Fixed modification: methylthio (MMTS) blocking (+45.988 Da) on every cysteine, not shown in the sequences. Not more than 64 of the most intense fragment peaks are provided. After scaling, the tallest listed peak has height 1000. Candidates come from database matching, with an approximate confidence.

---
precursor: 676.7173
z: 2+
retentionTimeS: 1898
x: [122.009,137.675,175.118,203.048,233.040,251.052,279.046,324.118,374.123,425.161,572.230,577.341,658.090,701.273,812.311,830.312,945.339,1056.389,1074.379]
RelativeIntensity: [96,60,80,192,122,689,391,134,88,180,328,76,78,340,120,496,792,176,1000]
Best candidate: CEEDEEFTCR, probability 0.99
Share of listed intensity explained: 85%
Bond coverage: 8 of 9
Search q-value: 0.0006
Observed mass: 1351.420 Da
Ion assignments: 1074.379 -> y8 | 945.339 -> y7 | 251.052 -> a2 | 830.312 -> y6 | 279.046 -> b2 | 701.273 -> y5 | 572.230 -> y4 | 425.161 -> y3 | 324.118 -> y2 | 812.311 -> y6-H2O | 122.009 -> a1 | 175.118 -> y1

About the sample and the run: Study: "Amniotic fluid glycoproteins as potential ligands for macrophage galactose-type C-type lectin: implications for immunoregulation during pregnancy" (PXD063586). Sample species: Homo sapiens. Conditions of this sample: material: amniotic fluid. Proteins were digested with trypsin. Mass spectrometer used: Orbitrap Exploris 480.